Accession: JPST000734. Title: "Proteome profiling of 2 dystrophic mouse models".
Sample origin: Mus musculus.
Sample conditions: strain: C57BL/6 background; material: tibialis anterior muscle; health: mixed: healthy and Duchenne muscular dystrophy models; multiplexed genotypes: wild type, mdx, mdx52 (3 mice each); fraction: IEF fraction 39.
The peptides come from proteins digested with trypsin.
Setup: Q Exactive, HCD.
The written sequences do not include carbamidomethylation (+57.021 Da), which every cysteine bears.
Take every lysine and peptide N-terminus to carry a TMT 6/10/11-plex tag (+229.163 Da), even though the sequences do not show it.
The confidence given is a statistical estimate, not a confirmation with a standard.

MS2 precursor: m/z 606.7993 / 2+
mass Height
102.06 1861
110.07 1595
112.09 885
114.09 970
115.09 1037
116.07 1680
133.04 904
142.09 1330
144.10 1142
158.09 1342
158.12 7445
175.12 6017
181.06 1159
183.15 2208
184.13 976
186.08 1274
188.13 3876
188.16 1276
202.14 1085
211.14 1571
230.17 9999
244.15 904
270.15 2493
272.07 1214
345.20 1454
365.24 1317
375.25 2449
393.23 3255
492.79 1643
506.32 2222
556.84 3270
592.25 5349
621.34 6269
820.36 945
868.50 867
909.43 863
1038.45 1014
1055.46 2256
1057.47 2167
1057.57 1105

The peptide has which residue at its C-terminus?
That is arginine (R).

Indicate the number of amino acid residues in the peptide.
It has 7 residues.

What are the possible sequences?
#1 YLDCQER (0.98)

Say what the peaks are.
{"immonium E": 102.06, "immonium R-NH3": 112.09, "immonium C(cam)": 133.04, "y1-NH3": 158.09, "y1": 175.12, "intact tag": 230.17, "a1": 365.24, "b1": 393.23, "b2": 506.32, "y4": 592.25, "b3": 621.34, "y6": 820.36, "b5": 909.43}

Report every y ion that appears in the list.
y1, y4 and y6.

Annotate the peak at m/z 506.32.
m/z: 506.32 | Ion: b2 | Description: the first 2 residues (YL), charge 1+

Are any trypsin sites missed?
Zero missed sites.